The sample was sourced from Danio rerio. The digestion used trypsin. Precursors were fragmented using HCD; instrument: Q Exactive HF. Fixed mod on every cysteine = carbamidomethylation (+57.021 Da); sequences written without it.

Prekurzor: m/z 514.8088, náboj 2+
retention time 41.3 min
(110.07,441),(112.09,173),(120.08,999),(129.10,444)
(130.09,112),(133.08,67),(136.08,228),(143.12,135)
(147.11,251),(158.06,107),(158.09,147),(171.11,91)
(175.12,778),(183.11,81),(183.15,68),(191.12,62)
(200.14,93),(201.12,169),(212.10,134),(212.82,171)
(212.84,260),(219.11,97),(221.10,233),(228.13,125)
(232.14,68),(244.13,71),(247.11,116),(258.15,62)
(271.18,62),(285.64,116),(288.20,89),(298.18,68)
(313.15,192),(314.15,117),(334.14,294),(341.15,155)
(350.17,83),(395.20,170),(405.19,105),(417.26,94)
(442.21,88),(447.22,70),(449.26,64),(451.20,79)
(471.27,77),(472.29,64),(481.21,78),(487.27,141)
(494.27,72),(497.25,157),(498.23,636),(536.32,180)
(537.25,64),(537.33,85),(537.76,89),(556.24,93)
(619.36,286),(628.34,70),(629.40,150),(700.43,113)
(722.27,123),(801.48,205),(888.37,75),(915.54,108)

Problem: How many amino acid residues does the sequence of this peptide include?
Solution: It has 9 residues.

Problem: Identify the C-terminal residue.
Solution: Arginine, written R.

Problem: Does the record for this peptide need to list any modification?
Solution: The answer is no.

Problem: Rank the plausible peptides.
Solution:
1. INTALVELR | 99%

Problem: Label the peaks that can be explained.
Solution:
y1 175.12
y2 288.20
y5 629.40
y6 700.43
y7 801.48
y8 915.54
b2 228.13
y1-NH3 158.09
y2-NH3 271.18
y8-H2O^2+ 449.26
a2 200.14
imm(R-NH3) 112.09

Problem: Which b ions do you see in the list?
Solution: b2.

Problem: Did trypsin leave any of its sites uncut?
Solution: No missed cleavages.

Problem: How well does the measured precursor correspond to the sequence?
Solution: Calculated m/z: 514.8086; error: +0.4 ppm.

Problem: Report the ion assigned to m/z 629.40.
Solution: The annotation at m/z 629.40 is y5, which stands for the last 5 residues (LVELR), charge 1+.